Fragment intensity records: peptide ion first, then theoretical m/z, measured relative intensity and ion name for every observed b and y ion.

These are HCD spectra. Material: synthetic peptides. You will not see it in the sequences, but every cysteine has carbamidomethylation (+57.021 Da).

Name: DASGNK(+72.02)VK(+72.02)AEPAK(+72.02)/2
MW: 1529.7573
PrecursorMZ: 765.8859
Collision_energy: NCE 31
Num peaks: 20
187.071 36 b2
274.103 14 b3
331.125 3 b4
387.224 1 y3
445.168 17 b5
516.266 30 y4
543.806 7 y8^2
587.304 38 y5
600.827 11 y9^2
645.284 38 b6
672.854 3 y11^2
787.420 100 y6
886.488 76 y7
944.468 9 b8
1015.505 7 b9
1086.604 25 y8
1144.548 1 b10
1200.647 6 y9
1257.668 20 y10
1344.701 4 y11

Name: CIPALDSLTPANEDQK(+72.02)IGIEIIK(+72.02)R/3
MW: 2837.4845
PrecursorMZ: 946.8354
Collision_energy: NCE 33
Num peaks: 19
175.119 14 y1
375.235 12 y2
488.319 12 y3
601.403 14 y4
730.446 26 y5
843.530 11 y6
900.551 100 y7
934.510 5 y15^2
969.977 1 b17^2
985.034 1 y16^2
1013.635 46 y8
1213.751 12 y9
1341.810 6 y10
1456.837 5 y11
1585.880 2 y12
1699.922 1 y13
1770.960 1 y14
1868.012 5 y15
1969.060 1 y16

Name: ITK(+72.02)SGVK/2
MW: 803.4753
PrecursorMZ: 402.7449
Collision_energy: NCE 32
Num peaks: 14
147.113 16 y1
215.139 16 b2
246.181 1 y2
295.679 2 y5^2
303.203 6 y3
329.692 1 b6^2
346.203 9 y6^2
390.235 17 y4
415.255 2 b3
502.287 1 b4
559.309 2 b5
590.351 45 y5
658.377 1 b6
691.398 100 y6

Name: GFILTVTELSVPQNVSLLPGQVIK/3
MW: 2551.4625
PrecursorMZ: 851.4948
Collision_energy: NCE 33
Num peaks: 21
147.113 7 y1
205.097 12 b2
260.197 6 y2
318.181 27 b3
359.265 6 y3
431.265 5 b4
487.324 2 y4
532.313 8 b5
544.345 4 y5
631.381 2 b6
641.398 100 y6
696.914 13 y13^2
732.429 3 b7
754.482 29 y7
861.472 6 b8
867.566 15 y8
954.598 55 y9
974.556 5 b9
1053.667 11 y10
1167.710 14 y11
1392.821 23 y13

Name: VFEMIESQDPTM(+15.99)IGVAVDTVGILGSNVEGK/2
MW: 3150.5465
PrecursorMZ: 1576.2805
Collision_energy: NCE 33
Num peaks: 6
147.113 56 y1
376.187 73 b3
507.227 57 b4
633.320 61 y6
690.342 100 y7
803.426 76 y8

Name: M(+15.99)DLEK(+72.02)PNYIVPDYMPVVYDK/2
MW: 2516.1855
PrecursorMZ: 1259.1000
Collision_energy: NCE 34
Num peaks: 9
147.113 16 y1
263.070 27 b2
376.154 100 b3
425.203 10 y3
505.196 19 b4
524.271 11 y4
720.393 26 y6
1226.576 28 y10
1325.645 9 y11

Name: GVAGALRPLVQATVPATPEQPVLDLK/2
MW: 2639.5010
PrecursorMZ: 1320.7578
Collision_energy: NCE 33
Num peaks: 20
147.113 14 y1
260.197 36 y2
375.224 20 y3
488.308 27 y4
587.376 4 y5
617.867 5 b13^2
625.378 18 b7
684.429 70 y6
812.488 4 y7
934.583 11 b10
1038.583 34 y9
1133.679 6 b12
1139.631 7 y10
1234.727 8 b13
1307.721 29 y12
1333.795 100 b14
1501.885 17 b16
1602.933 46 b17
1829.028 19 b19
1957.087 23 b20

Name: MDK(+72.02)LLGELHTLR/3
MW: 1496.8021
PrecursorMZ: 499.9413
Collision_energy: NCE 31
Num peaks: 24
175.119 66 y1
247.075 22 b2
263.658 27 y4^2
288.203 74 y2
320.200 26 y5^2
337.183 2 b5^2
384.722 5 y6^2
389.251 100 y3
413.233 59 y7^2
447.191 61 b3
469.775 75 y8^2
486.757 5 b8^2
526.310 81 y4
526.317 81 y9^2
560.275 3 b4
605.810 8 b10^2
626.375 14 y10^2
639.394 34 y5
683.888 34 y11^2
768.436 18 y6
825.458 94 y7
859.423 1 b7
938.542 75 y8
1051.626 12 y9

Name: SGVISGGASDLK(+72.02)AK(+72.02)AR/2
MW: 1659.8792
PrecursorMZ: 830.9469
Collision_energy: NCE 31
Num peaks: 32
145.061 1 b2
175.119 6 y1
244.129 38 b3
246.156 4 y2
357.213 22 b4
444.245 3 b5
446.272 5 y3
501.267 1 b6
516.788 1 y8^2
517.309 10 y4
552.306 1 y9^2
558.288 1 b7
580.817 1 y10^2
609.328 1 y11^2
629.325 2 b8
652.844 1 y12^2
709.386 1 y13^2
716.357 1 b9
717.425 7 y5
787.431 1 y15^2
830.509 100 y6
944.468 1 b11
945.536 7 y7
1032.568 15 y8
1103.605 4 y9
1144.584 1 b12
1160.627 9 y10
1215.622 1 b13
1217.648 22 y11
1304.680 33 y12
1415.738 1 b14
1417.765 4 y13